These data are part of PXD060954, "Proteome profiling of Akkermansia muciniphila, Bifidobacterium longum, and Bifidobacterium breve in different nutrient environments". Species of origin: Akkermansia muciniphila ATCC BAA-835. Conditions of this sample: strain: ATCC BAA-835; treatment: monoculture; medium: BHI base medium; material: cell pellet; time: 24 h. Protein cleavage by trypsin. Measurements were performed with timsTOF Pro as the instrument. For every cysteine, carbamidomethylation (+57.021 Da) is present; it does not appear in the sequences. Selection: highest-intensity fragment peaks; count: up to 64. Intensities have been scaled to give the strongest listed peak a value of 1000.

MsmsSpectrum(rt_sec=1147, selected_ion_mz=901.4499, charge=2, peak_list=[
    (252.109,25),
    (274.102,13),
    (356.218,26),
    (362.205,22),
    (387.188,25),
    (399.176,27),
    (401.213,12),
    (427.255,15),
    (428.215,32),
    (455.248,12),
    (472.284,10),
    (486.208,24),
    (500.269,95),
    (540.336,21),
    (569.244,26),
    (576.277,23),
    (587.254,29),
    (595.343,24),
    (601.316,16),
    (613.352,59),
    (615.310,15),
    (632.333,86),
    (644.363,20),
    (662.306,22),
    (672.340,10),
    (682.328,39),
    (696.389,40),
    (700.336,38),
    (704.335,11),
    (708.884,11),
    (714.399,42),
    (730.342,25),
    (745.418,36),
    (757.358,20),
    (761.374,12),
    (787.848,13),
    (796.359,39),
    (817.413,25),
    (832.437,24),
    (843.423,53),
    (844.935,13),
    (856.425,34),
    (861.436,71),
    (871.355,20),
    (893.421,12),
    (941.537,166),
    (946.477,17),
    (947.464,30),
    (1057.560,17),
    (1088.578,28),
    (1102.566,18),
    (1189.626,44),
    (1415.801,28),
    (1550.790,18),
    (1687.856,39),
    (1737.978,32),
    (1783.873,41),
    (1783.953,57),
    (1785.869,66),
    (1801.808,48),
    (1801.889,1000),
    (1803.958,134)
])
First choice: NHFSTIGVNGMNELLR - 0.90
Modifications: none
Theoretical neutral mass: 1800.8941 Da
Intensity explained: 46%
From protein: Anaerobic ribonucleoside-triphosphate reductase (Amuc_0862, B2UQG0)
Residues: 507-522
Organism: Akkermansia muciniphila
Residues the ladder does not order: G10-M11, N12-R16
Explained peaks:
| m/z | ion |
|---|---|
| 252.109 | b2 |
| 399.176 | b3 |
| 486.208 | b4 |
| 569.244 | b5-H2O |
| 587.254 | b5 |
| 644.363 | y5 |
| 672.340 | a6 |
| 682.328 | b6-H2O |
| 700.336 | b6 |
| 757.358 | b7 |
| 832.437 | y7 |
| 856.425 | b8 |
| 946.477 | y8 |
| 1102.566 | y10 |
| 1550.790 | y14 |
| 1687.856 | y15 |
| 1801.889 | prec |
Likely interfering peptide: IDSALLTM(ox)PVIGNVQSK, charge 2, m/z 901.49; its peaks: y3 362.205, b4 387.188, b5 500.269, b6 613.352, y6 632.333, b7 714.399, y7 745.418, b8 861.436, y9 941.537, b10 1057.560, y10 1088.578, y11 1189.626